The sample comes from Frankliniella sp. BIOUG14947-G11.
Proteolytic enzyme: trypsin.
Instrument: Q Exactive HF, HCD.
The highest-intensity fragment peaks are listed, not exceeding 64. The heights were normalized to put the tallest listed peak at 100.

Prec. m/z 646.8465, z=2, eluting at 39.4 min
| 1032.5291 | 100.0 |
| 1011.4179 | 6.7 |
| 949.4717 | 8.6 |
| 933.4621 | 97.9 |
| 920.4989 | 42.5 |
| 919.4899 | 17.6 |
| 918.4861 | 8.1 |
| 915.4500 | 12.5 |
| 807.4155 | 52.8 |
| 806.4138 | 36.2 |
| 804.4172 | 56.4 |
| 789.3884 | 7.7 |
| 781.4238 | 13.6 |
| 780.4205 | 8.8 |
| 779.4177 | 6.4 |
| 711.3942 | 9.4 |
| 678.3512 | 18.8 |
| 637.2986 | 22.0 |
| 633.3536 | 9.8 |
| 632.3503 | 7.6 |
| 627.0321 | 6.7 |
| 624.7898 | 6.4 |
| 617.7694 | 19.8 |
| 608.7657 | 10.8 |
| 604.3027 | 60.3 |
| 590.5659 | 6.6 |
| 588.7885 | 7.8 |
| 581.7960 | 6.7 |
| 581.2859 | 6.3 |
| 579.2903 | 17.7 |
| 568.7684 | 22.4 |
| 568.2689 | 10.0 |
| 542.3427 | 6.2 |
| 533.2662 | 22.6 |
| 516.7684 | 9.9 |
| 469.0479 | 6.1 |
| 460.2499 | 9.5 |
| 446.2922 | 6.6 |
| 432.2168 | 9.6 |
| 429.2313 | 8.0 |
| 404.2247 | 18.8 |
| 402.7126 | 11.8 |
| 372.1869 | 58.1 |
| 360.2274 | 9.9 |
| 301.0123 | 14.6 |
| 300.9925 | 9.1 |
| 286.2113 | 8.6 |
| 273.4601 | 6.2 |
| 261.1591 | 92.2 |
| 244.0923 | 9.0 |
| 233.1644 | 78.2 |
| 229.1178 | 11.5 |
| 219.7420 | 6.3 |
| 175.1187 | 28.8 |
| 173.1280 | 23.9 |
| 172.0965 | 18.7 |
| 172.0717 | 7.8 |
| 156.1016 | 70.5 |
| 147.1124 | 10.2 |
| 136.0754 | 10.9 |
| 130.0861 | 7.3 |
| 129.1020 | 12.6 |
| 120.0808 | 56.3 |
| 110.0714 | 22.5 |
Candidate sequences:
* FLVEK[Lactyl]AEQTR (confidence 0.90)
Modifications: lactylation on K5; Elemental formula: C57H93N15O19; Calculated monoisotopic mass: 1291.6772 Da; From protein: Prohibitin (LOC113205089, A0A6J1S6Q0); Position in protein: 197-206; Precursor neutral mass: 1291.678 Da; Order taken from the database: F1-L2, Q8-T9
Marked peaks: 120.08: immonium F | 175.12: y1 | 229.12: int(VE) | 233.16: a2 | 261.16: b2 | 360.23: b3 | 402.71: y6++ | 404.22: y3 | 429.23: int(VEK[Lactyl]) | 516.77: y8++ | 533.27: y4 | 604.30: y5 | 804.42: y6 | 915.45: y7-H2O | 933.46: y7 | 1032.53: y8